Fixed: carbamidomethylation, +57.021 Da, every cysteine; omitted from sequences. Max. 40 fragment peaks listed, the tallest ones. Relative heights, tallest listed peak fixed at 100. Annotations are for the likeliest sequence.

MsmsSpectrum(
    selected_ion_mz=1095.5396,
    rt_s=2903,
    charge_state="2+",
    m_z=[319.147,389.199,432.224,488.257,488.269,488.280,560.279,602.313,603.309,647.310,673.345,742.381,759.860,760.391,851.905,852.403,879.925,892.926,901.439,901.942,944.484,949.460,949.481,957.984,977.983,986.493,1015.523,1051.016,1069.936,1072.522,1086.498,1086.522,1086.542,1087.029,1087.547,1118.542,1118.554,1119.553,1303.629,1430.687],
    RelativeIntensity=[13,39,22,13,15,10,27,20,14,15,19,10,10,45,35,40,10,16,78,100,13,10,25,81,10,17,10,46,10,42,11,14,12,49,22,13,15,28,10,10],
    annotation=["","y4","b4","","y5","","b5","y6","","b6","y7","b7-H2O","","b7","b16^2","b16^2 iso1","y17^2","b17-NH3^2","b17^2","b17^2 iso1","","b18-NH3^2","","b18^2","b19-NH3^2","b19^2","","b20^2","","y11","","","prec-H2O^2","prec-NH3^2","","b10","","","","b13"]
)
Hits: {"NGFIQSLKDDPSQSANVLGEA": "99%"}
Calculated monoisotopic mass: 2189.0600 Da; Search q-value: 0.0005; Organism: Staphylococcus aureus; Measured neutral mass: 2189.065 Da; Specificity: one end was not made by the enzyme

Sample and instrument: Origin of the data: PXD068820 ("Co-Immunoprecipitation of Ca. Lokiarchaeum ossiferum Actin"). The sample analysed here came from Candidatus Lokiarchaeum ossiferum. Digestion: trypsin. Data acquired on timsTOF HT.